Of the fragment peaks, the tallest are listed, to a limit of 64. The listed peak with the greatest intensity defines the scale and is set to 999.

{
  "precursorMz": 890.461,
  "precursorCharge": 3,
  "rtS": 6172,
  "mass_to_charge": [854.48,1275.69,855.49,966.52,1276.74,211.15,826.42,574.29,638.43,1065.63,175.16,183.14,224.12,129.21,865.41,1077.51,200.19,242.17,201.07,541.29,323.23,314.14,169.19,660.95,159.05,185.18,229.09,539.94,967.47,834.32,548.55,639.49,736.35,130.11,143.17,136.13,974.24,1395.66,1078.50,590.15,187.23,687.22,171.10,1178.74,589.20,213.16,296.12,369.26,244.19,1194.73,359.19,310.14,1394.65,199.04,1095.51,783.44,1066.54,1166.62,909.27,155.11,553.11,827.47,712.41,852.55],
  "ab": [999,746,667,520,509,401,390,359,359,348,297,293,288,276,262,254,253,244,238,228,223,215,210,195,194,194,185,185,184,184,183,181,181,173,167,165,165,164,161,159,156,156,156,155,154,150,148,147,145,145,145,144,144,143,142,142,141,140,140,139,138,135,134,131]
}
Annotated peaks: a1 at 129.21, imm(W) at 159.05, b3(2+) at 171.10, y1 at 175.16, b3-H2O at 323.23, y3 at 359.19, b11(2+) at 548.55, y10(2+) at 590.15, y11(2+) at 638.43, b6 at 712.41, y6 at 736.35, b7 at 783.44, a8 at 826.42, b17(2+) at 852.55, b8 at 854.48, b8 iso1 at 855.49, y7 at 865.41, y8 at 966.52, y9 at 1065.63, y9 iso1 at 1066.54, b11-H2O at 1077.51, b11 at 1095.51, y10 at 1178.74, b12 at 1194.73, y11 at 1275.69, y11 iso1 at 1276.74, b14 at 1394.65
Peptide call: RPSWNAAAPGSVAEPLVTEFTEALR, high, 99%
Formula: C119H185N33O37
Theoretical neutral mass: 2668.3609 Da
Matched intensity: 53%
Organism: Mycolicibacterium smegmatis
Precursor neutral mass: 2668.361 Da
Order taken from the database: R1-S3, W4-A6, P9-S11, A13-E14, F20-E22, A23-L24

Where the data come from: The analysed material came from Mycolicibacterium smegmatis. Protein digestion was performed with trypsin. MS used: Orbitrap Fusion. MS2 resolution: low (0.5 m/z tolerance).